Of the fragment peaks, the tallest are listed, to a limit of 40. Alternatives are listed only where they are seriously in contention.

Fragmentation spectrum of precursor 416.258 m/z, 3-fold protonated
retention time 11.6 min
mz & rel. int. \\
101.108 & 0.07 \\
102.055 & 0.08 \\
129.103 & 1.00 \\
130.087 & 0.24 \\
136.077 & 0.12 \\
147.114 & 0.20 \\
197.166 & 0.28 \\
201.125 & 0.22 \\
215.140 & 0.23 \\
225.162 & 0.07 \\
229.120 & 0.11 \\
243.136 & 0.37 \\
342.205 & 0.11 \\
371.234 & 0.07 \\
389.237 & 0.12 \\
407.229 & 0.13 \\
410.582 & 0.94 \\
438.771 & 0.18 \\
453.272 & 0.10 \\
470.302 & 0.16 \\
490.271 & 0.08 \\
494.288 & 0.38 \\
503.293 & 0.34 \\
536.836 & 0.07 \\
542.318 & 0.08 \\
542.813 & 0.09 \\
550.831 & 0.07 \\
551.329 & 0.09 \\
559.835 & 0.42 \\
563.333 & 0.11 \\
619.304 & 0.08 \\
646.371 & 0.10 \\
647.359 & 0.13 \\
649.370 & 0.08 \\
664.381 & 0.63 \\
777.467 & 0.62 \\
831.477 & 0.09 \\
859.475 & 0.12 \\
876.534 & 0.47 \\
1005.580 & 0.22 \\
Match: KIEVITRPYK, 0.99
Modified residues: none
Elemental formula: C58H99N15O15
Calculated mass: 1245.7445 Da
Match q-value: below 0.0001
Source protein: Transcriptional regulator (C3Y92_04560, A0A4V0YQJ8)
Neutral mass: 1245.752 Da
Order not fixed by the main ion series: P8-Y9
Fragment matches: 147.114 y1 +K | 407.229 y3 +PY | 563.333 y4 +R | 664.381 y5 +T | 777.467 y6 +I | 389.237 y6^2 | 876.534 y7 +V | 438.771 y7^2 | 1005.580 y8 +E | 503.293 y8^2 | 559.835 y9^2 +I | 371.234 b3 +KIE | 470.302 b4 +V | 550.831 b9^2 | 129.103 y1-H2O | 130.087 y1-NH3 | 646.371 y5-H2O | 647.359 y5-NH3 | 494.288 y8-H2O^2 | 225.162 b2-NH3 | 453.272 b4-NH3 | 542.318 b9-NH3^2 | 101.108 a1 | 410.582 p-NH3^3 | 201.125 int EV-CO | 215.140 int IT | 229.120 int EV | 243.136 int IE | 342.205 int IEV | 102.055 E immonium | 136.077 Y immonium | 551.329 b9^2 13C

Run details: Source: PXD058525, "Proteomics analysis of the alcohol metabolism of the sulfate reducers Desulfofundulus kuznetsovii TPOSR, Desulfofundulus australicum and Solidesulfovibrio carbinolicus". The sample: material: cells; genotype: wild type; treatment: electron donor: ethanol; dose: 20 mM; medium: sulfate basal medium with cobalt and vitamin B12; time: mid-exponential phase. Cleavage enzyme: trypsin. Instrument: Orbitrap Exploris 480, HCD.